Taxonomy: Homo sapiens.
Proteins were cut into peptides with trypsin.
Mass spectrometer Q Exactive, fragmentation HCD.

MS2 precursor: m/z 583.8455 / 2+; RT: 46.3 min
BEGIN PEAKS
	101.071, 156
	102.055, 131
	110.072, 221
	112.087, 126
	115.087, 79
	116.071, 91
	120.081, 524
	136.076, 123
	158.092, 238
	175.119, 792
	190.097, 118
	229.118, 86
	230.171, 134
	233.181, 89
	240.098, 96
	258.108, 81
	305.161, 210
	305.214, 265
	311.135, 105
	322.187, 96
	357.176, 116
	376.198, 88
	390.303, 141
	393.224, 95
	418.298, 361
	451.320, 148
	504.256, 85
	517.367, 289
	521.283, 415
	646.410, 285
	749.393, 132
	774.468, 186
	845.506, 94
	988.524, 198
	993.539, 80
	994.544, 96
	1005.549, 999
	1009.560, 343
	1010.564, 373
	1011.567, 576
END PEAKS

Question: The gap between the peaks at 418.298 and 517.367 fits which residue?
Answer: The spacing comes out at 99.069. That corresponds to valine (V), residue mass 99.068.

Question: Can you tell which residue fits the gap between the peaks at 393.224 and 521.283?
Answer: Here the gap is 128.059, a match for glutamine (Q) with its residue mass of 128.059.

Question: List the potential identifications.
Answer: [TMTpro]-LVEQAFR
Probability correct: 0.99

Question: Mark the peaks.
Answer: y1 (175.12), Imm-F (120.08), y4 (521.28), b1 (418.30), b2 (517.37), b3 (646.41), intact tag (305.21), y1-NH3 (158.09), y2-NH3 (305.16), b4 (774.47), Imm-Q (101.07), a1 (390.30), y6 (749.39), Imm-E (102.06), Imm-R-NH3 (112.09), int(VEQ) (357.18), int(EQ-H2O) (240.10), y2 (322.19), y3 (393.22), b5 (845.51), y3-NH3 (376.20), int(VE) (229.12), y4-NH3 (504.26), int(EQ) (258.11)